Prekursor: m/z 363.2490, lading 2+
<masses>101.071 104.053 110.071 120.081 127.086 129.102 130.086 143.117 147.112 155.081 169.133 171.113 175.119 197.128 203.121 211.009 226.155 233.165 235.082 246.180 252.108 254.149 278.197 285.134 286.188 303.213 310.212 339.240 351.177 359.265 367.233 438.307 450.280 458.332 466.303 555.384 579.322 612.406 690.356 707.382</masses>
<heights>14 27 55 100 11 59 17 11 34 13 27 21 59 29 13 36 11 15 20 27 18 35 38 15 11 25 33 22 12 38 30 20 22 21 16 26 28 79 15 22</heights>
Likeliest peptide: IGPVLVK
Probability: 0.99
Mods: none | Formula: C35H64N8O8 | Monoisotopic mass: 724.4847 Da | Mass error: -1.7 ppm | Matched intensity: 44% | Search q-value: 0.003 | Precursor neutral mass: 724.483 Da
Peak labels: y1-H2O 129.102; y1-NH3 130.086; a2 143.117; y1 147.112; b2 171.113; y2 246.180; int GPV 254.149; y5^2 278.197; int PVL 310.212; a4 339.240; y3 359.265; b4 367.233; y4 458.332; y5 555.384; y6 612.406

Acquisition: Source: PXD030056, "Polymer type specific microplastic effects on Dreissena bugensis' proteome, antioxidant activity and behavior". Sample from Dreissena rostriformis bugensis. Experimental condition: material: digestive gland. Cleaved with trypsin. MS used: Q Exactive HF-X.